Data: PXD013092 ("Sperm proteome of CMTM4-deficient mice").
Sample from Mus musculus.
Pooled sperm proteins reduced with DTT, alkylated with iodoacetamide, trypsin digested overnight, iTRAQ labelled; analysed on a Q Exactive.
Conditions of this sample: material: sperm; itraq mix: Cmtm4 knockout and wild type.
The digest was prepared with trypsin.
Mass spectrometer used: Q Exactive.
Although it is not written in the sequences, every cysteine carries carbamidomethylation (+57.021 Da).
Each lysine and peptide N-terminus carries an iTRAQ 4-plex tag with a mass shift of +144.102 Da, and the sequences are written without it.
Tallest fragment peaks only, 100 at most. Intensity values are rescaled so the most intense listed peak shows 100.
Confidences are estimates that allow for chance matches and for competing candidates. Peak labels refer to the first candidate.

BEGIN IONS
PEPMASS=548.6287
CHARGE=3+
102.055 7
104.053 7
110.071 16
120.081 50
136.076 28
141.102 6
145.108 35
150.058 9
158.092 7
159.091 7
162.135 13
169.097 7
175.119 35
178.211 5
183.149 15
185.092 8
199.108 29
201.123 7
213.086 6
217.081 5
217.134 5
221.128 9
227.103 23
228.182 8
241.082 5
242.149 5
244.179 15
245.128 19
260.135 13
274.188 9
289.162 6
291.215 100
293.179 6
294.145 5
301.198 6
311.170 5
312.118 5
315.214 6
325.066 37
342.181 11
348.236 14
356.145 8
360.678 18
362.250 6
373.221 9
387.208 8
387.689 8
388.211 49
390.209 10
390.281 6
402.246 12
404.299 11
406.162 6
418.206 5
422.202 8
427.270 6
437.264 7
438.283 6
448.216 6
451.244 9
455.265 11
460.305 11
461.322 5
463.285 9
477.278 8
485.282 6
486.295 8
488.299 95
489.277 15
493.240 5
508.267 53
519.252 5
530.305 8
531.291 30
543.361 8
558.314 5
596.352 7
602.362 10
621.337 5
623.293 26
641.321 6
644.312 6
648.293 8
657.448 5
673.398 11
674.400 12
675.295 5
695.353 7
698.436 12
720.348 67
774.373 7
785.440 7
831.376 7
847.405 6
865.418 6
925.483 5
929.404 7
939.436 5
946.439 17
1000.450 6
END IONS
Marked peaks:
m/z 291.215: y1 +K
m/z 451.244: y2 +C
m/z 508.267: y3 +G
m/z 623.293: y4 +D
m/z 720.348: y5 +P
m/z 360.678: y5^2
m/z 946.439: y7 +PE
m/z 244.179: b1 +V
m/z 488.299: b3 +PF
m/z 698.436: b5 +PI
m/z 274.188: y1-NH3
m/z 831.376: y6-H2O
m/z 460.305: a3
m/z 342.181: internal PFP
m/z 455.265: internal PFPI
m/z 102.055: immonium E
m/z 120.081: immonium F
m/z 145.108: cleaved tag
Leading candidate: VPFPIPEPDGCK
Match probability: 0.99
Formula: C70[13C]6H118N16[15N]2O20S | Calculated monoisotopic mass: 1642.8632 Da | Precursor mass error: +0.6 ppm | Matched intensity: 41% | Backbone bonds with an ion: 8 of 11 | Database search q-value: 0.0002 | From protein: NPC intracellular cholesterol transporter 2 (Npc2, Q9Z0J0) | Protein positions: 83-94 | Protein's organism: Mus musculus | Neutral mass: 1642.864 Da